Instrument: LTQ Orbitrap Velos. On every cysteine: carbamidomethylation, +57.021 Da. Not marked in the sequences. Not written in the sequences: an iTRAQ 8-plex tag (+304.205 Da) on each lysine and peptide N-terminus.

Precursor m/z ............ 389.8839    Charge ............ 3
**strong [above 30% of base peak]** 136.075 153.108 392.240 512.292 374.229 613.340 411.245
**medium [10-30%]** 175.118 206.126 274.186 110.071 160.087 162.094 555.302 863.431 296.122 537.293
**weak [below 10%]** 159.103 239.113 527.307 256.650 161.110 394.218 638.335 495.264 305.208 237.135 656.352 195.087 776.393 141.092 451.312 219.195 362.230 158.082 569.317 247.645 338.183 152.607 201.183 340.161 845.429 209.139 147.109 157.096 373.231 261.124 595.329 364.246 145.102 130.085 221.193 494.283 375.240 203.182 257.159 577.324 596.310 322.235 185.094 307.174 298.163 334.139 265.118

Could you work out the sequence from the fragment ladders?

Converting the precursor at m/z 389.8839 (3+) to neutral mass gives 1166.630 Da.

y-ion ladder, read starting at the C-terminus, from H2O plus a proton (19.018):
y1 175.118: +156.100 = R
y2 274.186: +99.068 = V
y3 411.245: +137.059 = H
y4 512.292: +101.047 = T
y5 613.340: +101.048 = T
From the end of the y ladder to the whole peptide (MH+): 554.30 = a gap that may be S + Y, after taking off the terminal +304.21 (this step gives no order)

b series | from N-terminus | start H+ (1.007):
b1 392.240: +391.233 = S with the terminal +304.21
b2 555.302: +163.062 = Y
b3 656.352: +101.050 = T

Calculated mass 1166.635 Da; matched peptide SYTTHVR.

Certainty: almost certain, 99%
Peaks accounted for:
- imm H, 110.071
- imm Y, 136.075
- y1, 175.118
- y3(2+), 206.126
- internal HV-CO, 209.139
- internal HV, 237.135
- internal TH, 239.113
- y4-H2O(2+), 247.645
- y4(2+), 256.650
- y2-NH3, 257.159
- internal YT, 265.118
- y2, 274.186
- whole tag, 305.208
- y5(2+), 307.174
- internal THV, 338.183
- internal TTH, 340.161
- a1, 364.246
- b1, 392.240
- y3-NH3, 394.218
- y3, 411.245
- y4-H2O, 494.283
- y4-NH3, 495.264
- y4, 512.292
- a2, 527.307
- b2-H2O, 537.293
- b2, 555.302
- y5-H2O, 595.329
- y5-NH3, 596.310
- y5, 613.340
- b3, 656.352